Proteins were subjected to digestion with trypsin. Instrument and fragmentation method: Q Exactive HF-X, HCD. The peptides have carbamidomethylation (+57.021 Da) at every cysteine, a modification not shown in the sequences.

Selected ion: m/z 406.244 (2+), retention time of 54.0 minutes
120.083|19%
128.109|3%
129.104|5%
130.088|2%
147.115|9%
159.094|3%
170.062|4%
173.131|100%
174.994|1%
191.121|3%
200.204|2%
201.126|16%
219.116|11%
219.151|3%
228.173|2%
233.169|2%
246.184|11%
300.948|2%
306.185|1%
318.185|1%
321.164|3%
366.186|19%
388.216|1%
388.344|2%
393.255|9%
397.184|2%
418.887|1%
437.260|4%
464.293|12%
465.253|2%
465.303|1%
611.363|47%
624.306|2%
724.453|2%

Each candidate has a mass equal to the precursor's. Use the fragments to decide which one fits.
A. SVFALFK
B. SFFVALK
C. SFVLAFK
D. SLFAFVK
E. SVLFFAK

D
Matched ions (b and y): 2 for A, 2 for B, 2 for C, 8 for D and 2 for E.

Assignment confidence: confident
Ions assigned: 120.08 = immonium F; 129.10 = y1-H2O; 130.09 = y1-NH3; 147.12 = y1; 173.13 = a2; 191.12 = internal FA-CO; 201.13 = b2; 219.12 = internal FA; 228.17 = y2-H2O; 246.18 = y2; 306.19 = y5(2+); 318.19 = internal AFV; 366.19 = internal FAF; 393.26 = y3; 464.29 = y4; 465.25 = internal FAFV; 611.36 = y5; 724.45 = y6